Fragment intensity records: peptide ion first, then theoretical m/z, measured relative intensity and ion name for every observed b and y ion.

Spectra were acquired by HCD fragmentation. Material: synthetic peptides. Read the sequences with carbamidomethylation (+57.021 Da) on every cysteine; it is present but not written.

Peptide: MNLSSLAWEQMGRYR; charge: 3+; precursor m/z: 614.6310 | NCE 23
246.091  0.55 "b2"
359.175  0.17 "b3"
405.706  0.01 "y6++"
446.207  0.03 "b4"
470.227  0.02 "y7++"
563.267  0.08 "y8++"
598.785  0.20 "y9++"
655.327  0.15 "y10++"
698.843  0.52 "y11++"
742.359  1.00 "y12++"
798.901  0.94 "y13++"
855.923  0.52 "y14++"

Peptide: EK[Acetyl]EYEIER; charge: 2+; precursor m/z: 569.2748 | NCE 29
175.119  0.12 "y1"
300.155  0.20 "b2"
304.162  0.23 "y2"
417.246  0.34 "y3"
429.198  0.05 "b3"
504.753  0.07 "y7++"
546.288  0.35 "y4"
592.261  0.02 "b4"
709.352  0.69 "y5"
838.394  1.00 "y6"

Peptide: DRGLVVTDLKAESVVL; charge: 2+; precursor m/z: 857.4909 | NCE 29
231.170  0.12 "y2"
272.135  0.04 "b2"
442.241  0.12 "b4"
541.309  0.38 "b5"
549.319  0.04 "b10++"
584.838  0.35 "b11++"
640.378  0.58 "b6"
649.359  0.50 "b12++"
692.875  0.35 "b13++"
741.425  0.27 "b7"
742.409  0.65 "b14++"
791.944  0.42 "b15++"
799.977  0.15 "y15++"
856.452  1.00 "b8"
858.529  0.12 "y8"
969.536  0.85 "b9"
1097.631  0.38 "b10"
1168.668  0.15 "b11"
1297.711  0.12 "b12"

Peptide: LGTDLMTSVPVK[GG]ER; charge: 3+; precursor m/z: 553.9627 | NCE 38
171.113  0.05 "b2"
175.119  0.08 "y1"
304.162  0.03 "y2"
371.714  0.24 "y5++"
387.187  0.05 "b4"
500.271  0.04 "b5"
546.299  0.24 "y3"
631.312  0.02 "b6"
645.368  0.18 "y4"
742.421  1.00 "y5"
841.489  0.03 "y6"
928.521  0.08 "y7"
1029.569  0.08 "y8"
1160.609  0.02 "y9"